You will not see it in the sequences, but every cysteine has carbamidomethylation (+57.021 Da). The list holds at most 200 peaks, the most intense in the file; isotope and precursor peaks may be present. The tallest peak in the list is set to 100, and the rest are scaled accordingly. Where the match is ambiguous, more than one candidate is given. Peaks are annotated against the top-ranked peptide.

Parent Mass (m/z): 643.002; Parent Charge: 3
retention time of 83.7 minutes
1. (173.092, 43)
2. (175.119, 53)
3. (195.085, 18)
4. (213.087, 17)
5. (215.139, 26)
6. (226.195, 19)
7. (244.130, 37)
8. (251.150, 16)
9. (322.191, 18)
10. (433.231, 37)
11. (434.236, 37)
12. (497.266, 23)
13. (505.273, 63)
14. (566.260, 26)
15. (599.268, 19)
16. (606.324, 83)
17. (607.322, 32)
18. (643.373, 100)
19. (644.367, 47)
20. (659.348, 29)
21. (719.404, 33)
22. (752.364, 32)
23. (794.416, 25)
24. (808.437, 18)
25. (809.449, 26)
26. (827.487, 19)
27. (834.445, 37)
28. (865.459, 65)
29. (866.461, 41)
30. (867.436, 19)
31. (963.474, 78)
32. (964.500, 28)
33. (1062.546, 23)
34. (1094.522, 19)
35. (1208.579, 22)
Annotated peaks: 173.092 [internal TA], 175.119 [y1], 215.139 [internal LT], 251.150 [b2], 433.231 [b8++], 434.236 [y4], 505.273 [y5], 606.324 [y6], 719.404 [y7], 794.416 [b7], 865.459 [b8], 866.461 [b8 isotope], 963.474 [y9], 1062.546 [y10]
Candidates, best first:
* LHSQLTNAVEDLTASTAR: 99%
Modifications: none
Chemical formula: C80H135N25O30
Matched intensity: 51%
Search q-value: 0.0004
Species: Cupriavidus metallidurans
Cleavage: one end was not made by the enzyme
Order taken from the database: L1-H2, S3-N7, E10-D11, S15-A17

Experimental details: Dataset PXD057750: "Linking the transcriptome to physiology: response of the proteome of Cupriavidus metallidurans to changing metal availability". Origin (species): Cupriavidus metallidurans CH34. Sample details: medium: Tris-buffered mineral salt medium with sodium gluconate. Digest: trypsin. The instrument was Orbitrap Exploris 480, and the fragmentation method was HCD.